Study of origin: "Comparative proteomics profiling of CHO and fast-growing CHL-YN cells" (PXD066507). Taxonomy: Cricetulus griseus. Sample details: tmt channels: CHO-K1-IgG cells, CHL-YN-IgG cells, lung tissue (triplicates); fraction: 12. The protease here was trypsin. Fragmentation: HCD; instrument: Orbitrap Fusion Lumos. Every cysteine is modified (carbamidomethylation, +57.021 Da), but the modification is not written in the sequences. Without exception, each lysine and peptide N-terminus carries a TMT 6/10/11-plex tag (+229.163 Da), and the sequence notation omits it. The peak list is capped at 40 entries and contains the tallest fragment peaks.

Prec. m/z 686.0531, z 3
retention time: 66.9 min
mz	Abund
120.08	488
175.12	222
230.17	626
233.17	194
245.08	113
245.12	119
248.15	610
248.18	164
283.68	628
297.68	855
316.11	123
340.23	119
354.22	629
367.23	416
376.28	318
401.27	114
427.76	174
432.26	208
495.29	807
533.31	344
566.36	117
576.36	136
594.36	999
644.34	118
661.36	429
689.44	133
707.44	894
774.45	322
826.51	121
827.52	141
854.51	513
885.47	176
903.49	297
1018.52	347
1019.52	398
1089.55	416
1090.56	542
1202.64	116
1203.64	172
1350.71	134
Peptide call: HQVLFIADEIQTGLSR
ID confidence: near certain, 99%
Mods: only the fixed ones
Chemical formula: C89[13C]4H151N24[15N]O27
Calculated mass: 2055.1316 Da
Explained intensity: 84%
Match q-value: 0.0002
Neutral mass: 2055.137 Da
Stretches of unproven order: G13-S15
Fragment annotation:
| m/z | ion |
|---|---|
| 175.12 | y1+ |
| 432.26 | y4+ |
| 533.31 | y5+ |
| 661.36 | y6+ |
| 774.45 | y7+ |
| 903.49 | y8+ |
| 1018.52 | y9+ |
| 1089.55 | y10+ |
| 1202.64 | y11+ |
| 367.23 | b1+ |
| 495.29 | b2+ |
| 248.15 | b2++ |
| 594.36 | b3+ |
| 297.68 | b3++ |
| 707.44 | b4+ |
| 354.22 | b4++ |
| 854.51 | b5+ |
| 427.76 | b5++ |
| 245.12 | y2-NH3+ |
| 644.34 | y6-NH3+ |
| 566.36 | a3+ |
| 826.51 | a5+ |
| 245.08 | DE internal |
| 316.11 | ADE internal |
| 120.08 | Imm-F |
| 230.17 | whole tag |
| 1019.52 | y9+ M+1 |
| 1090.56 | y10+ M+1 |
| 1203.64 | y11+ M+1 |